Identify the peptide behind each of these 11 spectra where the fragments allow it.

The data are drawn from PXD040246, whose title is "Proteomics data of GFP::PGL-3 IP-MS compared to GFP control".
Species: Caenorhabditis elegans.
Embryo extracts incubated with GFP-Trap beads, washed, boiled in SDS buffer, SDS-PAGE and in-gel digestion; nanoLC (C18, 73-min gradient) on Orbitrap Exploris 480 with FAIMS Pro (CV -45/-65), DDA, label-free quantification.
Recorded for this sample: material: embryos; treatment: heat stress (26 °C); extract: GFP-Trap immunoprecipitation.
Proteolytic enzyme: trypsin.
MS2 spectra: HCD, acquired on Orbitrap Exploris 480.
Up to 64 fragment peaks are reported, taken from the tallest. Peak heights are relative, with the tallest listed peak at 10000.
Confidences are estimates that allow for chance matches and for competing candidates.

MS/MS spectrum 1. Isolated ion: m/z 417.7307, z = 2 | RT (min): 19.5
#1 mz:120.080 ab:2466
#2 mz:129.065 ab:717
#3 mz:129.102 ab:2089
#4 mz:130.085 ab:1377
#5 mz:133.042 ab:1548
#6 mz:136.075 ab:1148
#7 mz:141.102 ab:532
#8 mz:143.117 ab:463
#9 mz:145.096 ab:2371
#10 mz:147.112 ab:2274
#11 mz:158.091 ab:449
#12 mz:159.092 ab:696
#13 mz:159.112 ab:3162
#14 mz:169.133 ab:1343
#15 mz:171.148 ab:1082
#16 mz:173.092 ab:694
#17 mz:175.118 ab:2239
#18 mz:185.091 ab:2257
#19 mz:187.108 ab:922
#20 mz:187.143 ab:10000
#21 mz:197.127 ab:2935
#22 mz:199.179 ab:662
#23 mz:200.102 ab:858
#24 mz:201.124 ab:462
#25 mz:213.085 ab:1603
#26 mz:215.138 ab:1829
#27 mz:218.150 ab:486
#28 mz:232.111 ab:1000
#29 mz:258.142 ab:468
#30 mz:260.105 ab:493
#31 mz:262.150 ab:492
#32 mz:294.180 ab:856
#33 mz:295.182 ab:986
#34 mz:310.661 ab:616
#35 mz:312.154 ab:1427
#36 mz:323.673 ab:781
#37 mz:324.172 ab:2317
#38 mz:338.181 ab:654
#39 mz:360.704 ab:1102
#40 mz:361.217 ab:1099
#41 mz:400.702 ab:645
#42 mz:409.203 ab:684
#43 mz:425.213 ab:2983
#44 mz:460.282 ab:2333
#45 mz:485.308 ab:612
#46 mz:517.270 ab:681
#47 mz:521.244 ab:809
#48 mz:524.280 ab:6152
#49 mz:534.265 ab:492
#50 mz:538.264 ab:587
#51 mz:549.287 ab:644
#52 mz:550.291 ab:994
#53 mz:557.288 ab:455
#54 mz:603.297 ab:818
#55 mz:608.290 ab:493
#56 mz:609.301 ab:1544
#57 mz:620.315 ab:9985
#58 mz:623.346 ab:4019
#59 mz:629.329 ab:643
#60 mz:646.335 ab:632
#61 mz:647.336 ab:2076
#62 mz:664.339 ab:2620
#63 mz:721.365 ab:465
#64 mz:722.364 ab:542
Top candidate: TLC(cam)VVSR
Estimated confidence: 80%
Also possible: another sequence or form [20%]
Identified fragments: 133.042 (imm C(cam)), 158.091 (y1-NH3), 175.118 (y1), 187.143 (a2), 197.127 (b2-H2O), 215.138 (b2), 262.150 (y2), 310.661 (y5++), 361.217 (y3), 460.282 (y4), 620.315 (y5)

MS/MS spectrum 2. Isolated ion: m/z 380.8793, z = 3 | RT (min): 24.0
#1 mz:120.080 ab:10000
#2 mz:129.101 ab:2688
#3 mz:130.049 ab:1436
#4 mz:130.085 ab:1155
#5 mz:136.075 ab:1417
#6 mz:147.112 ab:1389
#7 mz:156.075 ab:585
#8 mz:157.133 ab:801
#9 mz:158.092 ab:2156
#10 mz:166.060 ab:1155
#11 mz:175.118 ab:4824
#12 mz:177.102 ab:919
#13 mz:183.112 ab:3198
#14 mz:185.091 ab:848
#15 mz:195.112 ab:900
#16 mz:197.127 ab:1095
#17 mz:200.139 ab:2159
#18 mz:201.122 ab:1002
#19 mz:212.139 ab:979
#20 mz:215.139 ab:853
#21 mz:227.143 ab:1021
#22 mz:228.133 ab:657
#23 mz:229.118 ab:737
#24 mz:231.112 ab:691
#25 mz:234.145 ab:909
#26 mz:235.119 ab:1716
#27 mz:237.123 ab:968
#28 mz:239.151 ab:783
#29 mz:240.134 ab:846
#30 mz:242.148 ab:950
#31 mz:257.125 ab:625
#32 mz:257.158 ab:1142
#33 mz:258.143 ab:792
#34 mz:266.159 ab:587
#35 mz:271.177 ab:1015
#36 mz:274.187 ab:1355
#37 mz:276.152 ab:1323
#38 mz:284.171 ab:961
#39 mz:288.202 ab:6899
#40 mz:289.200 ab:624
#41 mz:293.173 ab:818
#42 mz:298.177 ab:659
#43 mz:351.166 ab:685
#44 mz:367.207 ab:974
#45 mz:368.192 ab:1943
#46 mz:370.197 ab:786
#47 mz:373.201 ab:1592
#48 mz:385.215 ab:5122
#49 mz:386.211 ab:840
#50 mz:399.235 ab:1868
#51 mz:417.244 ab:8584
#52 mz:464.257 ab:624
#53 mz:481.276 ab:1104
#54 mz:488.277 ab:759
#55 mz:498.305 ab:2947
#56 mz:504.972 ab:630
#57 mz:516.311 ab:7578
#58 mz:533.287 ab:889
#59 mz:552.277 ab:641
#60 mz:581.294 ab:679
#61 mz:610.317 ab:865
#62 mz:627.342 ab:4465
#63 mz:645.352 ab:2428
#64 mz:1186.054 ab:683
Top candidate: not identified

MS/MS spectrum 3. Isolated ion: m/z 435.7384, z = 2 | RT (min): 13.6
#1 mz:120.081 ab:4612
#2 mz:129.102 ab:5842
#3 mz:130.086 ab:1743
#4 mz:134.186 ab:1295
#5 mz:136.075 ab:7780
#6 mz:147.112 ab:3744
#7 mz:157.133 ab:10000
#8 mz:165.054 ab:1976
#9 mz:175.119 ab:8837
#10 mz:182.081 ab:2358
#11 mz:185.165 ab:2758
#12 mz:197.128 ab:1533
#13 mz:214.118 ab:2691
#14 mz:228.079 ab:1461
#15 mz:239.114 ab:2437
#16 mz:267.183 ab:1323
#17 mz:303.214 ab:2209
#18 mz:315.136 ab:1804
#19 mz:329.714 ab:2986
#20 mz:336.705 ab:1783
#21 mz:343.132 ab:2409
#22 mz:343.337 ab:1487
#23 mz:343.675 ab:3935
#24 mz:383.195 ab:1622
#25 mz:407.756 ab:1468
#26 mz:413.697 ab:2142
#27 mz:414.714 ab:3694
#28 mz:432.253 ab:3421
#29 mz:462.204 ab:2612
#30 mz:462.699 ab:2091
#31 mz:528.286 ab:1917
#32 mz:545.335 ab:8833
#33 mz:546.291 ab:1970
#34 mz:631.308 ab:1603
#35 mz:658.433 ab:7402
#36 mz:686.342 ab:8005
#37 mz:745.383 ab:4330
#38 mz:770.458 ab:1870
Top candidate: not identified

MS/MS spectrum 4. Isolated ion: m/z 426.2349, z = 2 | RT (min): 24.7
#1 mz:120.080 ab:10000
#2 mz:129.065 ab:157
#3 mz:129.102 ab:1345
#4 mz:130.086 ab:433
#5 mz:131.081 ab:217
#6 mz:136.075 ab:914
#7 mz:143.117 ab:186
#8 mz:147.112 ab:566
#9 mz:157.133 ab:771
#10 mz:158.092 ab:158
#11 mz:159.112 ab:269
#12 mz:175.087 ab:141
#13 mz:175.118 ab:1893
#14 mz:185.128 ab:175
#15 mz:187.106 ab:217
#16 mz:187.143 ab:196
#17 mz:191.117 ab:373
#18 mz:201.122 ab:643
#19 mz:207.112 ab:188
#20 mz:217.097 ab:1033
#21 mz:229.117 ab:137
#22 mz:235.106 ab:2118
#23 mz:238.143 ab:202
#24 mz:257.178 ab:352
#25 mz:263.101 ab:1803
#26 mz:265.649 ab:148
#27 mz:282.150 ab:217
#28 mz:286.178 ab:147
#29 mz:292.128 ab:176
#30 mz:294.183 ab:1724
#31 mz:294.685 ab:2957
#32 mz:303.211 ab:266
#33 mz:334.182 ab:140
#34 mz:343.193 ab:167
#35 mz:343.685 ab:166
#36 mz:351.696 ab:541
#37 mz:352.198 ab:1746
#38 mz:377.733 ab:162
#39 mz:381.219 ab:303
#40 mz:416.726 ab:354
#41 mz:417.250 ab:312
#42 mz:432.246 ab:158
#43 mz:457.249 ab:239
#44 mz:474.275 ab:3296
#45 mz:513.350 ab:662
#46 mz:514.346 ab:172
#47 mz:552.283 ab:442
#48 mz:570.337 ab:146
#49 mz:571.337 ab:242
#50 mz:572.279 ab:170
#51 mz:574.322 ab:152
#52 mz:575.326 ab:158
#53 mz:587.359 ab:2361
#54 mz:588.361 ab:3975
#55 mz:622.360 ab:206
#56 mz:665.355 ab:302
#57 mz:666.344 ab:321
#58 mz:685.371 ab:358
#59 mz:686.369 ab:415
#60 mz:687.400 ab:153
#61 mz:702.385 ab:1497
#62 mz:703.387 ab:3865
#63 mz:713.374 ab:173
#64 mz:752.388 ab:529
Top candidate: VSIGNSFK
Estimated confidence: 80%
Also possible: another sequence or form [20%]
Identified fragments: 120.080 (imm F), 129.102 (y1-H2O), 130.086 (y1-NH3), 147.112 (y1), 159.112 (a2), 187.106 (b2), 294.183 (y2), 381.219 (y3), 552.283 (y5), 665.355 (y6), 752.388 (y7)

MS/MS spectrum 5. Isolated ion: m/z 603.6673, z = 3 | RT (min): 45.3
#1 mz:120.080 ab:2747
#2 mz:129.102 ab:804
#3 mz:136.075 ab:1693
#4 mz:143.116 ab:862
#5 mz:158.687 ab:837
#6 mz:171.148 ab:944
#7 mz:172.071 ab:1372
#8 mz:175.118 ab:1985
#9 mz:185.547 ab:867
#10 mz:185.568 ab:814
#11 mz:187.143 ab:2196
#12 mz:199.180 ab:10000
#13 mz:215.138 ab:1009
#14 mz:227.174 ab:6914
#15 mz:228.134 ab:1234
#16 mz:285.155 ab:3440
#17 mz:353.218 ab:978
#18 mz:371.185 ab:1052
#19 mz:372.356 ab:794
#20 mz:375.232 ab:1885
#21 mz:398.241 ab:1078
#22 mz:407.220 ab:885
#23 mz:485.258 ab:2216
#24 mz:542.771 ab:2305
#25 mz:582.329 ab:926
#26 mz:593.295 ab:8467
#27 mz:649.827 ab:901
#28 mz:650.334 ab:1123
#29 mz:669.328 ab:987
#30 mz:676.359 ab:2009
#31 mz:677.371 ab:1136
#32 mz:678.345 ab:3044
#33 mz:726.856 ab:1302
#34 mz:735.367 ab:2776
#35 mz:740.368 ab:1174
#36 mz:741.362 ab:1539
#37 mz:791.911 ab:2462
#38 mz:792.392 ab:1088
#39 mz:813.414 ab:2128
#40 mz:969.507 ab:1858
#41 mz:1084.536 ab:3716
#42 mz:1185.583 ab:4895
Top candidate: unassigned

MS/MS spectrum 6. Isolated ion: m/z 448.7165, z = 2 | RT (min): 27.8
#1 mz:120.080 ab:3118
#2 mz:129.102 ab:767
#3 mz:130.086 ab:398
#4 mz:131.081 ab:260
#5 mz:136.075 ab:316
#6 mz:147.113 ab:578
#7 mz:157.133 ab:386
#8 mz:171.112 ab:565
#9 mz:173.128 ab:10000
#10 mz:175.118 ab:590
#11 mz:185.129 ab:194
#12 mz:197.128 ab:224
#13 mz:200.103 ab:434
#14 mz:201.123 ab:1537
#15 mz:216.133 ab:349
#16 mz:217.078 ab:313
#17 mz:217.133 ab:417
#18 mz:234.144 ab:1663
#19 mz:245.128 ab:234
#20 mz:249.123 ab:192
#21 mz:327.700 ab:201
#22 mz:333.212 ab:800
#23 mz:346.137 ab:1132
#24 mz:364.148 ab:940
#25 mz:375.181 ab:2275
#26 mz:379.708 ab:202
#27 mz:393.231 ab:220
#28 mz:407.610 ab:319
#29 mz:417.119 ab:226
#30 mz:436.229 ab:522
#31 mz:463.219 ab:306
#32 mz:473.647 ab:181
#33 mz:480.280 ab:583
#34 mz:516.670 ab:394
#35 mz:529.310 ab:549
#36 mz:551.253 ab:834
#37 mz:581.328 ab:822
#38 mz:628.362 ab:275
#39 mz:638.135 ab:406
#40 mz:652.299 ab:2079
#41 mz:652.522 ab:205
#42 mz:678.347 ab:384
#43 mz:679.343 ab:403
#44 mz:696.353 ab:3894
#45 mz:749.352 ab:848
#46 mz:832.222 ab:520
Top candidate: FPTDFNR
Estimated confidence: 85%
Also possible: another sequence or form [15%]
Identified fragments: 120.080 (imm F), 175.118 (y1), 217.133 (a2), 245.128 (b2), 346.137 (int(TDF-H2O)), 364.148 (int(TDF)), 375.181 (y6++), 436.229 (y3), 551.253 (y4), 652.299 (y5), 749.352 (y6)

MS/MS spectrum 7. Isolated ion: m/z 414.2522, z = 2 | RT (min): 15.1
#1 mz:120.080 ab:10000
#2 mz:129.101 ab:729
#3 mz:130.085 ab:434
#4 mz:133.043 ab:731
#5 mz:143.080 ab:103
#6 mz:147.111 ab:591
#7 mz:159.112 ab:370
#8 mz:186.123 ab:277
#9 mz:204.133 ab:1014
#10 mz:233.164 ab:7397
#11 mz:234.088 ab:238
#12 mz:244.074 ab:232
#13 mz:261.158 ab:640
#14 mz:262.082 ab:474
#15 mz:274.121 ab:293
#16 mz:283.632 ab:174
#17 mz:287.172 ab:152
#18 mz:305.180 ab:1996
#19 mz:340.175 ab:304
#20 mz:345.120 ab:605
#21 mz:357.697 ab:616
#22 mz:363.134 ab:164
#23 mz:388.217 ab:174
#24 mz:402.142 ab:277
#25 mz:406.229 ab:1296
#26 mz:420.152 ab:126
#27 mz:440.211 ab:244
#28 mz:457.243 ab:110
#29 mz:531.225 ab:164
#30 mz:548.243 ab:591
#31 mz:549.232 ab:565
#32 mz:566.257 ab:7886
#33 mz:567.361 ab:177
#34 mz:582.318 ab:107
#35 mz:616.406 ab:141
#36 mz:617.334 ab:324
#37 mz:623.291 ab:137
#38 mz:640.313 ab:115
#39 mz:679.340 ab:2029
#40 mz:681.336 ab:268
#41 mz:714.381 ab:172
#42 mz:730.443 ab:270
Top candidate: no peptide assigned

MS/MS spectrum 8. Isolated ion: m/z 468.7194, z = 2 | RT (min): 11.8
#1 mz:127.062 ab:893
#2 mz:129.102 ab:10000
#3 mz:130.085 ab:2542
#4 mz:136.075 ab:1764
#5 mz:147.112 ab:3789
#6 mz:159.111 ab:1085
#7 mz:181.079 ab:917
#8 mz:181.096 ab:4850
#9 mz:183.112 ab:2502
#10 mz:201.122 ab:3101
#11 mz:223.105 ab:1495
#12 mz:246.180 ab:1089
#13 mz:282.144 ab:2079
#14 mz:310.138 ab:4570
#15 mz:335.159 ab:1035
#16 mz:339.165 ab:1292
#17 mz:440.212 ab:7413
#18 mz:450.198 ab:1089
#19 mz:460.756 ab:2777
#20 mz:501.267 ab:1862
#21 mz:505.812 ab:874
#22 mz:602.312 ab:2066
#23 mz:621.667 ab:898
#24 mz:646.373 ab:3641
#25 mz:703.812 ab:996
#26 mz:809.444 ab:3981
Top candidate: unidentified

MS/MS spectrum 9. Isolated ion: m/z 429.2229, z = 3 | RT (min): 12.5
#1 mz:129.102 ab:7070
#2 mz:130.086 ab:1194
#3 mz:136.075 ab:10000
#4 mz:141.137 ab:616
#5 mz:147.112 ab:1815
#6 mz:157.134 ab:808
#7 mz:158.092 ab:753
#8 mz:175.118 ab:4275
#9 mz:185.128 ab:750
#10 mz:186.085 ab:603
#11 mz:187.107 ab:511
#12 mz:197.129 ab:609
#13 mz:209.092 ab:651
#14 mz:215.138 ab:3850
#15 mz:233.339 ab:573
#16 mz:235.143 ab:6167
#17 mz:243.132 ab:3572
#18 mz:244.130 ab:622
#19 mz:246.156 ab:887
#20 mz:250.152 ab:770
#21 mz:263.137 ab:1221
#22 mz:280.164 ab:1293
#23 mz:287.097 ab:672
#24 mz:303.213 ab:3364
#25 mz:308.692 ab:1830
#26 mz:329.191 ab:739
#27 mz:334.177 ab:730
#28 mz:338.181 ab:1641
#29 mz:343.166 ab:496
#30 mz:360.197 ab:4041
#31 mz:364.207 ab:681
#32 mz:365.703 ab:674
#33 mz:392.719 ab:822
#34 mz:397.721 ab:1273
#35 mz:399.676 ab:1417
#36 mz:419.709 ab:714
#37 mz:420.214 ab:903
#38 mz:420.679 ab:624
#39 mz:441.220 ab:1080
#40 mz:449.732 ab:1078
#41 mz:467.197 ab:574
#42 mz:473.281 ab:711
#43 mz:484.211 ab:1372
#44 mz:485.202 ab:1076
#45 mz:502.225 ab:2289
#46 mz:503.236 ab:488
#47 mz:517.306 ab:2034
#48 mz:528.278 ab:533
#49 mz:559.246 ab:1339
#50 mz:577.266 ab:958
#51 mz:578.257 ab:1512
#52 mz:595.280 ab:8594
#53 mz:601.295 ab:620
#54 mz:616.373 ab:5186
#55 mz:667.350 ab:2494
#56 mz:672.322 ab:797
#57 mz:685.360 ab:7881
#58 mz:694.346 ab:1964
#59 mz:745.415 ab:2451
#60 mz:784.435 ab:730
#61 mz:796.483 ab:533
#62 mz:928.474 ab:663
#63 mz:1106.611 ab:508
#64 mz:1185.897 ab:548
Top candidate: unidentified

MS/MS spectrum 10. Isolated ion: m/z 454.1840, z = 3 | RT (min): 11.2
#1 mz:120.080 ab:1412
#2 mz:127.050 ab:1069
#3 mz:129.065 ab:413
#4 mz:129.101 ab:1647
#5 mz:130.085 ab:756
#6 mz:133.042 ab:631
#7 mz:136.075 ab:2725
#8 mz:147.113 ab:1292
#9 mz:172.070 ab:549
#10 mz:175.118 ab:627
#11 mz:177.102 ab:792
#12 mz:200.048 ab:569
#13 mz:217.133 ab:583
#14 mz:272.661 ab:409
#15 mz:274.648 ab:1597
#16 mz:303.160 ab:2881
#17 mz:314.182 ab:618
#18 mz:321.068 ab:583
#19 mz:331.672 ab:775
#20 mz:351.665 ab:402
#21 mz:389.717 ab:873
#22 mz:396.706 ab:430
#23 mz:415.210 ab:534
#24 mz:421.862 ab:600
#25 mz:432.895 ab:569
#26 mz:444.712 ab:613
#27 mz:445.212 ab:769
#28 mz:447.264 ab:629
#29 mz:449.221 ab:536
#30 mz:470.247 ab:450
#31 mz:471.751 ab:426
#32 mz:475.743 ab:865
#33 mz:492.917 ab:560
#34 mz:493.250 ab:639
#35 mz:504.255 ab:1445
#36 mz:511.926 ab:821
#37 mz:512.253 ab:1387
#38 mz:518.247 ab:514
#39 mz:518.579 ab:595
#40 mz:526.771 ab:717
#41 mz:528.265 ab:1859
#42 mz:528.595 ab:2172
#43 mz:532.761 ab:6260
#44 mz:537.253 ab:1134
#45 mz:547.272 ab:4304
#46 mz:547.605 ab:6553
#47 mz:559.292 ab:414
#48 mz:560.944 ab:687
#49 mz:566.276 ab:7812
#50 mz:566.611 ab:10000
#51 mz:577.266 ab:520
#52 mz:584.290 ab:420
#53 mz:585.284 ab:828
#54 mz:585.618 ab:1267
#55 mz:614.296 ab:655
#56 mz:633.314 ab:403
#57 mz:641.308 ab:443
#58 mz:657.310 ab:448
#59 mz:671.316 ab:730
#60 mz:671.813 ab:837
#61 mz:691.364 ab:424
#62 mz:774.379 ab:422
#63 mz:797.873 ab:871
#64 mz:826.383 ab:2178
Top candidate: no peptide assigned

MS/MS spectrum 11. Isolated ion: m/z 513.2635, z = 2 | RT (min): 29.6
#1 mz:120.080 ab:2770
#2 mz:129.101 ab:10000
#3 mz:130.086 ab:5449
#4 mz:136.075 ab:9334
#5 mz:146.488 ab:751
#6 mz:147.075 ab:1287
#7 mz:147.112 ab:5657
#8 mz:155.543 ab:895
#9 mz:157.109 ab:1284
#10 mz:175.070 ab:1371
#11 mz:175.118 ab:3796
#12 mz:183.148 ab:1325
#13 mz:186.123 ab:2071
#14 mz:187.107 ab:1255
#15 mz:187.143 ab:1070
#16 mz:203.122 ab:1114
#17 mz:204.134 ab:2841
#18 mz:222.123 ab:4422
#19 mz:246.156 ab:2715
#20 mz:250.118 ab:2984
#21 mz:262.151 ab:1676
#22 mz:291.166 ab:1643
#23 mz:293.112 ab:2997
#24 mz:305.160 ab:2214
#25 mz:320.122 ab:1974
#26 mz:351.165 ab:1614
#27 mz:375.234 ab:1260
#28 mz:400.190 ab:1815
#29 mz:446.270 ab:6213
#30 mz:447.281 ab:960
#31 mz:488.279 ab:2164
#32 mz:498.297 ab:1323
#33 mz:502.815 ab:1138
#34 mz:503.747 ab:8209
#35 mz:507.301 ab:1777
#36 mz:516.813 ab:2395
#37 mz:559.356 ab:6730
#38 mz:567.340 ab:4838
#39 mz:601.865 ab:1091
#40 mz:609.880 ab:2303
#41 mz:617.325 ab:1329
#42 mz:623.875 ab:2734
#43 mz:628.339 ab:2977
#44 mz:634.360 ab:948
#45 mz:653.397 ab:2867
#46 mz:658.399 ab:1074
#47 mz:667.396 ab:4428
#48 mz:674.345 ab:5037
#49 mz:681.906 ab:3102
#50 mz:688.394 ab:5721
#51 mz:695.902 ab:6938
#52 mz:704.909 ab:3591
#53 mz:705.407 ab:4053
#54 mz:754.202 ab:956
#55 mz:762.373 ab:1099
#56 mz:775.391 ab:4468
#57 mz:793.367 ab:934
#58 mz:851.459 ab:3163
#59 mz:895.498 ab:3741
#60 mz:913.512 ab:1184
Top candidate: SSYELAISR
Estimated confidence: 90%
Also possible: -
Identified fragments: 136.075 (imm Y), 147.075 (a2), 157.109 (y1-H2O), 175.070 (b2), 175.118 (y1), 262.151 (y2), 320.122 (b3-H2O), 375.234 (y3), 446.270 (y4), 559.356 (y5), 688.394 (y6), 851.459 (y7)